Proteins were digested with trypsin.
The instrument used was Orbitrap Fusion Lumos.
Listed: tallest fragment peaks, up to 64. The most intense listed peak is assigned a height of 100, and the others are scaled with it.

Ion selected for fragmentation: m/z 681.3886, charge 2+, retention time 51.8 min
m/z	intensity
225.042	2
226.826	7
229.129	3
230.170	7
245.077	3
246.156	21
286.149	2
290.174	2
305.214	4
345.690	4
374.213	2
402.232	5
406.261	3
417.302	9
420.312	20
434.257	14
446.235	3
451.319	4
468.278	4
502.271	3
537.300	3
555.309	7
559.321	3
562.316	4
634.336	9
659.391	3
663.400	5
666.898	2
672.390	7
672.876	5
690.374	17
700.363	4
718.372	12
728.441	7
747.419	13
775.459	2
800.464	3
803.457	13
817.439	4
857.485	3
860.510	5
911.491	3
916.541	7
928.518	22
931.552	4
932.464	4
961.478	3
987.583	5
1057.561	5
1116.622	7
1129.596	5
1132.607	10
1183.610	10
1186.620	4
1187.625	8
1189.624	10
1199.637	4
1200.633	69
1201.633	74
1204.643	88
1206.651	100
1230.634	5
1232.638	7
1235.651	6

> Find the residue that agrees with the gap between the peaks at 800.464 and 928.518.
The gap equals 128.054 and corresponds to glutamine (Q), which has a residue mass of 128.059.

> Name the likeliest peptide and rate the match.
[TMTpro]-EQQLLAEAR
Confidence: confident, 99%
Other possibilities: none close

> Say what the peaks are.
ion	m/z
y2	246.156
y4	446.235
y5	559.321
y7	800.464
y8	928.518
b1	434.257
b2	562.316
b3	690.374
b4	803.457
b5	916.541
b6	987.583
b7	1116.622
y2-NH3	229.129
y8-NH3	911.491
a1	406.261
a4	775.459
prec-H2O 2+	672.390
prec-NH3 2+	672.876
cleaved tag	305.214
Probably mixed in: [TMTpro]-EAEIIAQAGR/2 at m/z 681.39, with y5 502.271, b3 634.336, y7 728.441, b4 747.419, y8 857.485, b5 860.510